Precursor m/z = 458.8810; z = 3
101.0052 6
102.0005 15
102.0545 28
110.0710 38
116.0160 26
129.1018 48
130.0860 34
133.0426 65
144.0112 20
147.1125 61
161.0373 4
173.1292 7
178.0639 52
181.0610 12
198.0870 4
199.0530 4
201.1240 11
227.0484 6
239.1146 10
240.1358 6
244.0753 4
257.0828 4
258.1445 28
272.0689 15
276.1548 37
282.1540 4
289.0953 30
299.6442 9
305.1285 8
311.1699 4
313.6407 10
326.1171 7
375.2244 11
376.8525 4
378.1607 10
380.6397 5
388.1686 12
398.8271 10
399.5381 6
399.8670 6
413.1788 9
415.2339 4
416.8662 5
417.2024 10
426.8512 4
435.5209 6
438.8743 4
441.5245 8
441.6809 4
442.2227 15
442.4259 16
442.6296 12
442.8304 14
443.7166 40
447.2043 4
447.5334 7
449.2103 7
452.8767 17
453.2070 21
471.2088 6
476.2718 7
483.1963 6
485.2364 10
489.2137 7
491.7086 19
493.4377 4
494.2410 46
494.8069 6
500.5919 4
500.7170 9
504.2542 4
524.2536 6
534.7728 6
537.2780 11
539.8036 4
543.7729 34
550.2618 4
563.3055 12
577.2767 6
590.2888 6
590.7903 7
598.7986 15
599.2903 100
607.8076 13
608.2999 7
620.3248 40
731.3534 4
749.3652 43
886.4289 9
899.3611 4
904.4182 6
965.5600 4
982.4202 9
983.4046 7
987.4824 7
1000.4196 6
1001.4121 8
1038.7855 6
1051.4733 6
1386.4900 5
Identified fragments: 599.2903 y11-17^2, 133.0426 a1, 147.1125 y1, 129.1018 y1-18, 494.2410 y9^2, 749.3652 y7, 620.3248 y6, 443.7166 y8^2, 110.0710 Imm-H, 276.1548 y2, 130.0860 y1-17, 543.7729 y10^2, 289.0953 b2, 258.1445 y2-18, 102.0545 Imm-E, 453.2070 precursor-17^3, 491.7086 b9-18^2, 452.8767 precursor-18^3, 598.7986 y11-18^2, 272.0689 b2-17, 607.8076 y11^2, 563.3055 y5, 388.1686 b3, 201.1240 int(VT), 375.2244 y3, 485.2364 y9-18^2, 239.1146 int(TH), 313.6407 b5^2, 378.1607 b6^2, 982.4202 b9-18, 500.7170 b9^2, 886.4289 y8, 305.1285 b5-17^2, 489.2137 b4, 987.4824 y9, 476.2718 y4, 983.4046 b9-17, 173.1292 int(VT-28), 471.2088 b4-18, 1000.4196 b9, 534.7728 y10-18^2, 731.3534 y7-18, 441.6809 b8-17^2, 899.3611 b8, 282.1540 y5^2
Top candidate: C[+57.0215]QVTHEGSTVEK
Reliability: near certain
Calculated monoisotopic mass: 1373.6245 Da | Cleavages seen: 11 of 11 | Order not shown by the fragments: none

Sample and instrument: The sample material stems from Homo sapiens. Dissociation method: HCD.